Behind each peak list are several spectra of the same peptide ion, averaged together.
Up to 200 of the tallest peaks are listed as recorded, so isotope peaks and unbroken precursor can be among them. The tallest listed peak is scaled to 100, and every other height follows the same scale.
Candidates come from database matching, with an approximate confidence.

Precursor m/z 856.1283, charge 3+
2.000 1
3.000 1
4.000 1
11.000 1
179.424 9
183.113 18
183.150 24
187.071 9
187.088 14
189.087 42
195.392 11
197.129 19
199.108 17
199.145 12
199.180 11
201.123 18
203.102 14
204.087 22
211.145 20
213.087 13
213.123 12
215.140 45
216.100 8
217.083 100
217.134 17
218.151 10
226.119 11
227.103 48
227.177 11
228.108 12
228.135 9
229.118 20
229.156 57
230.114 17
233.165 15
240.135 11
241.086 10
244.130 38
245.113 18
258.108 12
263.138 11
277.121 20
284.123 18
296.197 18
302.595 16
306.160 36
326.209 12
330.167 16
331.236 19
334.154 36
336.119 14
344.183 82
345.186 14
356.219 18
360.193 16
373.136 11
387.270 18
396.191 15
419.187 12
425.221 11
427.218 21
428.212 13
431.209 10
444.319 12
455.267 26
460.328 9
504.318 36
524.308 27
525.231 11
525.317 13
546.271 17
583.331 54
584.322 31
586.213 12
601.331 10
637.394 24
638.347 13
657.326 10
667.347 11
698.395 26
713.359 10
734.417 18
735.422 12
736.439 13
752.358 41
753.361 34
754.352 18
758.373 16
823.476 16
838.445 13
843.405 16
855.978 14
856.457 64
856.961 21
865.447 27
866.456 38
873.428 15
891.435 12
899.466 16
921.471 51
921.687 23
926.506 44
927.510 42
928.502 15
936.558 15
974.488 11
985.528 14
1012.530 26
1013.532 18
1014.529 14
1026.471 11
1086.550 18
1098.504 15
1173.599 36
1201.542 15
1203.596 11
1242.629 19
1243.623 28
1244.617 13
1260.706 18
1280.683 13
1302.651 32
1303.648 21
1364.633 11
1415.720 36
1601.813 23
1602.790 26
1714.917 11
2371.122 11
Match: SELPAILQLWLESTTWGHPFIK
Match confidence: 99%
Lower-ranked matches: nothing close
Explained intensity: 16%
Residues the ladder does not order: S1-E2, A5-Q8, S13-T14, T15-W16, G17-H18, P19-K22
Peak assignments:
504.32 → y4+
698.40 → y6+
985.53 → y8+
1173.60 → y10+
1302.65 → y11+
1415.72 → y12+
1601.81 → y13+
1714.92 → y14+
217.08 → b2+
330.17 → b3+
427.22 → b4+
189.09 → a2+
1303.65 → y11+ isotope

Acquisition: The sample material stems from Escherichia coli. Fragmentation = HCD.